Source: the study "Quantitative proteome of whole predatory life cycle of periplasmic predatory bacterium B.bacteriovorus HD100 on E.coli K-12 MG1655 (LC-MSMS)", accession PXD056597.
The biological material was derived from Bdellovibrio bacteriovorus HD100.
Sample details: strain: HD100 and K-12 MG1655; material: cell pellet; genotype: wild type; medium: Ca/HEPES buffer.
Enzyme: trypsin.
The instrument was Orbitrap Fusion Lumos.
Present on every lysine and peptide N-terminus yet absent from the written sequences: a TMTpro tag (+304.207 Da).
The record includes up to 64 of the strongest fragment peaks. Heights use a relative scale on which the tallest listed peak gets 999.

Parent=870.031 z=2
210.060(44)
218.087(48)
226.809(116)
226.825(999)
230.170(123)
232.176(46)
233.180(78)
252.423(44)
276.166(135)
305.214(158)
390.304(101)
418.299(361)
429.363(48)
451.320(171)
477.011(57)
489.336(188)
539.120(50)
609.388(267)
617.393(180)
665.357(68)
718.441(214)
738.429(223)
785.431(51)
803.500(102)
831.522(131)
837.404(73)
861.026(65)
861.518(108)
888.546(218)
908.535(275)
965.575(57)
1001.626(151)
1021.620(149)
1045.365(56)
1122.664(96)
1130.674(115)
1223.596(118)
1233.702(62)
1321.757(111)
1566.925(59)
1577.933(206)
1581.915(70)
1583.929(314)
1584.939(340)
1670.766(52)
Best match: LAQTLGIEGTK [99%]
Modified residues: only the fixed ones; Chemical formula: C65[13C]14H137N15[15N]4O23; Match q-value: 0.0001; Order not fixed by the main ion series: G9-T10
Assignments:
210.060(44) n/a
218.087(48) n/a
226.809(116) n/a
226.825(999) n/a
230.170(123) n/a
232.176(46) n/a
233.180(78) n/a
252.423(44) n/a
276.166(135) n/a
305.214(158) cleaved tag
390.304(101) a1
418.299(361) b1
429.363(48) n/a
451.320(171) y1
477.011(57) n/a
489.336(188) b2
539.120(50) n/a
609.388(267) y3
617.393(180) b3
665.357(68) n/a
718.441(214) b4
738.429(223) y4
785.431(51) n/a
803.500(102) n/a
831.522(131) b5
837.404(73) n/a
861.026(65) precursor-H2O++
861.518(108) precursor-NH3++
888.546(218) b6
908.535(275) y6
965.575(57) n/a
1001.626(151) b7
1021.620(149) y7
1045.365(56) n/a
1122.664(96) y8
1130.674(115) b8
1223.596(118) n/a
1233.702(62) y9-NH3
1321.757(111) y10
1566.925(59) n/a
1577.933(206) n/a
1581.915(70) n/a
1583.929(314) n/a
1584.939(340) n/a
1670.766(52) n/a